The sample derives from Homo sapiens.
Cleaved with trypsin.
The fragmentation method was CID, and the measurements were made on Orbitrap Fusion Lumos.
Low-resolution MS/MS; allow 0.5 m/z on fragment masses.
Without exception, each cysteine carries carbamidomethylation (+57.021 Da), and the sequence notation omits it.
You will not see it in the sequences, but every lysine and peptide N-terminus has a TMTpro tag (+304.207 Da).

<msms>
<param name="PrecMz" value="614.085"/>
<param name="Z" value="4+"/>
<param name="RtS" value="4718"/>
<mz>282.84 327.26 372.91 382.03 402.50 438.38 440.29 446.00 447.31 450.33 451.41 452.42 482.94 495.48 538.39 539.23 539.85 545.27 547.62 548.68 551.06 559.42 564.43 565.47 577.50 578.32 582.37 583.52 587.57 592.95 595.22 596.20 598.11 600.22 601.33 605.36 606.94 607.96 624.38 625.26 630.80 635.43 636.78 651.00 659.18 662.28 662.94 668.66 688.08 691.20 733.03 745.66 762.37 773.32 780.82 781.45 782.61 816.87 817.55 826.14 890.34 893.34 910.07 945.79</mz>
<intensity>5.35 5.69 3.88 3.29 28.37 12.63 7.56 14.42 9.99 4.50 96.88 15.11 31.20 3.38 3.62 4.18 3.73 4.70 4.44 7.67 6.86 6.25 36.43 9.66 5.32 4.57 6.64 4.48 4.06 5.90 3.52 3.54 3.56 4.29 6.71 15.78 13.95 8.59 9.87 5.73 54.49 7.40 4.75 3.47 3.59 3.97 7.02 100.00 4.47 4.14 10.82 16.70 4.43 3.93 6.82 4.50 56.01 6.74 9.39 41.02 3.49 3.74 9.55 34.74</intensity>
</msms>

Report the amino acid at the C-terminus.
Residue: lysine (K).

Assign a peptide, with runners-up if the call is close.
ELQSMADQEQVSPAAIK
ID confidence: 99%

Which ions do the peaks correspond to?
668.66 [b9^2] | 451.41 [y1] | 782.61 [b11^2] | 826.14 [b12^2] | 564.43 [y2] | 945.79 [b15^2] | 482.94 [b6^2] | 402.50 [y5^2] | 745.66 [y11^2] | 452.42 [y1 M+1] | 446.00 [y6^2] | 733.03 [b10^2] | 447.31 [b5^2] | 565.47 [y2 M+1] | 910.07 [b14^2] | 635.43 [y3] | 559.42 [y8^2] | 688.08 [y10^2] | 762.37 [b4] | 893.34 [b5]

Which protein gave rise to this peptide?
Pyrroline-5-carboxylate reductase 1, mitochondrial (PYCR1, P32322), residues 267 to 283.

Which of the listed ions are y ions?
y1, y2, y3, y5, y6, y8, y10 and y11.

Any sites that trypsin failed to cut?
Count: 0.

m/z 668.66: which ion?
m/z 668.66 is b9^2: the first 9 residues (ELQSMADQE), charge 2+.